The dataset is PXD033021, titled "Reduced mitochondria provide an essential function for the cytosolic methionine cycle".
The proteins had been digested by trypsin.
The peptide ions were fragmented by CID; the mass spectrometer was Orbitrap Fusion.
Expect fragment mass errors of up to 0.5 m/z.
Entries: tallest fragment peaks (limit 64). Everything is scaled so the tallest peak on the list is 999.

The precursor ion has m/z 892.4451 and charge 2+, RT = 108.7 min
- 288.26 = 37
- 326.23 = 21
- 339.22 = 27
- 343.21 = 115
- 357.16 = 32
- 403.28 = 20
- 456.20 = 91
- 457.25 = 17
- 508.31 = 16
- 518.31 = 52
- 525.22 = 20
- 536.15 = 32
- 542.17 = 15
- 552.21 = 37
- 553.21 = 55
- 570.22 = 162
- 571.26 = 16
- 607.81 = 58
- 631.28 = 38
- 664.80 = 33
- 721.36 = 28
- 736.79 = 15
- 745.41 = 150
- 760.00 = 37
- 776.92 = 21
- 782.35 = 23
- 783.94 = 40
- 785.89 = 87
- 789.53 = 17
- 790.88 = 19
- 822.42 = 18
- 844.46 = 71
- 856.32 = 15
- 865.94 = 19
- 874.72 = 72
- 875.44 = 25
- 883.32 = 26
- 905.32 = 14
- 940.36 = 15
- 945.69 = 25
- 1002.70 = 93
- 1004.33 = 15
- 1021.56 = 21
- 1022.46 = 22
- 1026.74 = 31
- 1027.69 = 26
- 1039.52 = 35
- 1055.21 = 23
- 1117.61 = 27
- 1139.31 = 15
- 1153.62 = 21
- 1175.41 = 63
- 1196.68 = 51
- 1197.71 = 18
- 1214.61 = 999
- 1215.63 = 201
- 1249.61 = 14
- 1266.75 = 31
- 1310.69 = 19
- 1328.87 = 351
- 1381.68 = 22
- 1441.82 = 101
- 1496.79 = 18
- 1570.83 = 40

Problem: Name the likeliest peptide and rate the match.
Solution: NVELNPDGTVNLDDLR, probability 99%

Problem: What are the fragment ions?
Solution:
* 1214.61 = y11
* 1328.87 = y12
* 1215.63 = y11 isotope
* 570.22 = b5
* 745.41 = y6
* 343.21 = b3
* 1441.82 = y13
* 1002.70 = y9
* 456.20 = b4
* 785.89 = y14^2+
* 844.46 = y7
* 607.81 = y11^2+
* 553.21 = b5-NH3
* 518.31 = y4
* 1196.68 = y11-H2O
* 1570.83 = y14
* 631.28 = y5
* 288.26 = y2
* 552.21 = b5-H2O
* 1039.52 = b10
* 664.80 = y12^2+
* 1266.75 = b12
* 721.36 = y13^2+
* 1117.61 = y10
* 782.35 = b7
* 1381.68 = b13
* 1022.46 = b10-NH3
* 326.23 = b3-NH3
* 1021.56 = b10-H2O
* 776.92 = y14-H2O^2+
* 1153.62 = b11
* 403.28 = y3
* 1310.69 = y12-H2O
* 822.42 = b8-NH3
* 1197.71 = y11-H2O isotope
* 1496.79 = b14
* 457.25 = b4 isotope
* 571.26 = b5 isotope
* 1249.61 = b12-NH3